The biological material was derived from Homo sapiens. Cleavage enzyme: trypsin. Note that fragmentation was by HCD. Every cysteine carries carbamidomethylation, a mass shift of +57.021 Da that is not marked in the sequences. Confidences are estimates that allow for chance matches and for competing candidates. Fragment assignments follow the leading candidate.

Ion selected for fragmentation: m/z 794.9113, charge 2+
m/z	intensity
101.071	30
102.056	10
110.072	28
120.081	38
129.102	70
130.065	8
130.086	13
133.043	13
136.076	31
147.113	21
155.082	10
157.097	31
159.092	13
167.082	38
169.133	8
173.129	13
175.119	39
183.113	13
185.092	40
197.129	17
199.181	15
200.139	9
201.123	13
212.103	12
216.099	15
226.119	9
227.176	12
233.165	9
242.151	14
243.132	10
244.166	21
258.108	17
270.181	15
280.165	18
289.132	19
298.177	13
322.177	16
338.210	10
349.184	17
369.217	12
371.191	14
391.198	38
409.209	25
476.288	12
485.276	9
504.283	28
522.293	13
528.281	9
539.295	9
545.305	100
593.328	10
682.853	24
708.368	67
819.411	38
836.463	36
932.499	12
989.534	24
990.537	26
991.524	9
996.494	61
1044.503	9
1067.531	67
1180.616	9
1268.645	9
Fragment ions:
| m/z | ion |
|---|---|
| 175.12 | y1 |
| 349.18 | y3 |
| 545.31 | y5 |
| 708.37 | y6 |
| 836.46 | y7 |
| 996.49 | y8 |
| 1067.53 | y9 |
| 1180.62 | y10 |
| 682.85 | y12++ |
| 322.18 | b3 |
| 409.21 | b4 |
| 522.29 | b5 |
| 593.33 | b6 |
| 528.28 | y5-NH3 |
| 391.20 | b4-H2O |
| 504.28 | b5-H2O |
| 197.13 | a2 |
| 157.10 | internal PS-CO |
| 167.08 | internal PS-H2O |
| 173.13 | internal SL-CO |
| 183.11 | internal SL-H2O |
| 185.09 | internal PS |
| 201.12 | internal SL |
| 280.17 | internal LPS-H2O |
| 289.13 | internal CK |
| 298.18 | internal LPS |
| 369.22 | internal PSLA |
| 371.19 | internal PVSS |
| 101.07 | Imm-Q |
| 133.04 | Imm-C(cam) |
| 136.08 | Imm-Y |
Leading candidate: [Gln->pyro-Glu]-QLPSLACKYPVSSR
Estimated probability: 99%
PTMs: cyclisation to pyroglutamate on the N-terminus; Elemental formula: C70H113N19O21S; Monoisotopic mass: 1587.8079 Da; Bonds covered: 10 of 13; Protein match: Lamina-associated polypeptide 2, isoform alpha (TMPO, P42166); Position in protein: 512-525